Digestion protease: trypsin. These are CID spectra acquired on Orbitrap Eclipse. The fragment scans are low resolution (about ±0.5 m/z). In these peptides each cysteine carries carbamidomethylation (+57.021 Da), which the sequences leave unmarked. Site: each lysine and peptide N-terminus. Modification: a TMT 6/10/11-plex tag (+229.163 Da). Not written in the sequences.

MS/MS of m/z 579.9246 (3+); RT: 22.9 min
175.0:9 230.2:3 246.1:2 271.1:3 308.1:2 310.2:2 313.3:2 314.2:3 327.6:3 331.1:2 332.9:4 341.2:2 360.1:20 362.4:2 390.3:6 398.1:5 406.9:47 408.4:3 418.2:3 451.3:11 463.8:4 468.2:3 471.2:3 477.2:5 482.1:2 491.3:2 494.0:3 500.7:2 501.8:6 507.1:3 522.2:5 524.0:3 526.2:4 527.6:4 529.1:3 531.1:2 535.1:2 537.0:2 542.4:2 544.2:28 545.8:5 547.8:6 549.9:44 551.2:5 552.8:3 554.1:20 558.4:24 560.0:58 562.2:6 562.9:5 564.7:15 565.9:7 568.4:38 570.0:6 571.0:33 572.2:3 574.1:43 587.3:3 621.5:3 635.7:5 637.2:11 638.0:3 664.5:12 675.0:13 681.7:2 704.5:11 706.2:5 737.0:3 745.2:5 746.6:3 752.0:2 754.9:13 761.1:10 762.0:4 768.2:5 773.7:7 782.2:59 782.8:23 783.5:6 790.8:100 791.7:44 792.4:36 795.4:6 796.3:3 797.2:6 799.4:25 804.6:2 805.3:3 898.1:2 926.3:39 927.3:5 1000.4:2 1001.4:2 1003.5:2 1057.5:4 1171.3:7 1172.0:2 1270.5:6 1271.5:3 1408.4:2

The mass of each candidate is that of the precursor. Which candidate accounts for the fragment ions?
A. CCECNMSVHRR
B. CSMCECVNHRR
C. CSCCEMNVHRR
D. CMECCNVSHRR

The peptide is CSCCEMNVHRR (C).

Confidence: firm
Ion assignments: 175.0 -> y1+, 331.1 -> y2+, 341.2 -> y5++, 390.3 -> b1+, 406.9 -> y6++, 451.3 -> y3-NH3+, 463.8 -> b5++, 468.2 -> y3+, 477.2 -> b2+, 551.2 -> y8++, 574.1 -> parent-H2O+++, 637.2 -> b3+, 638.0 -> b3+ M+1, 675.0 -> y10++, 704.5 -> b9++, 782.2 -> b10++, 797.2 -> b4+, 926.3 -> b5+, 927.3 -> b5+ M+1, 1057.5 -> b6+, 1171.3 -> b7+, 1270.5 -> b8+, 1271.5 -> b8+ M+1